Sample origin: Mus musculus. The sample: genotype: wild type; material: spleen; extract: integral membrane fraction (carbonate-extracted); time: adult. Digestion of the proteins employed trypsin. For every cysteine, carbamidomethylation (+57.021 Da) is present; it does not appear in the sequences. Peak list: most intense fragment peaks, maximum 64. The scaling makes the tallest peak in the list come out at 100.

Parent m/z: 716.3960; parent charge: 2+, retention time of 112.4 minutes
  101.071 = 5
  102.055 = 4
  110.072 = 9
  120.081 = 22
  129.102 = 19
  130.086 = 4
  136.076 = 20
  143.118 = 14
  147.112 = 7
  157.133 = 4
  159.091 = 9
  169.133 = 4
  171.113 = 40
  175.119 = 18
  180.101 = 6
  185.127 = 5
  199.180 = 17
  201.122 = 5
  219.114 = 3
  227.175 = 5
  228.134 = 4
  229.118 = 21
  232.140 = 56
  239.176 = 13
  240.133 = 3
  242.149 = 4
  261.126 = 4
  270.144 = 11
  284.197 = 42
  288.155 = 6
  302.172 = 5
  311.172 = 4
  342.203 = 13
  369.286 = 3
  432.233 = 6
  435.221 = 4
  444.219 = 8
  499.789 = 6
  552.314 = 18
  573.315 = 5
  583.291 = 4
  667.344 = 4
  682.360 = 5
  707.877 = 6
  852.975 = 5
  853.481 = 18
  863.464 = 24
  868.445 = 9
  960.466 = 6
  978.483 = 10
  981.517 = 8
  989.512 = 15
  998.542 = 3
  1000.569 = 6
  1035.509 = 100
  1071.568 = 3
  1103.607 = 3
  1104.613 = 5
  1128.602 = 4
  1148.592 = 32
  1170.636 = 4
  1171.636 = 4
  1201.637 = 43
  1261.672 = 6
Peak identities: imm(Y) (136.08), a2+ (143.12), internal AL-CO (157.13), b2+ (171.11), y1+ (175.12), internal AL (185.13), internal LI-CO (199.18), internal DL-CO (201.12), internal LI (227.18), internal DL (229.12), b3+ (284.20), y7++ (432.23), y4+ (552.31), y5+ (667.34), p-NH3++ (707.88), y7+ (863.46), y8-H2O+ (960.47), y8+ (978.48), y9+ (1035.51), y10+ (1148.59), y11+ (1261.67)
Matches:
1. VALIGS[+27.9949]PVDLTYR (90%)
Precursor mass error: +0.4 ppm
Share of listed intensity explained: 51%
Backbone bonds with an ion: 8 of 12
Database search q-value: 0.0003
From protein: NADH-ubiquinone oxidoreductase 75 kDa subunit, mitochondrial (Ndufs1, Q91VD9)
Position in protein: 429-441
Species: Mus musculus
Residues whose order the peaks leave open: V1-A2, P7-V8, L10-Y12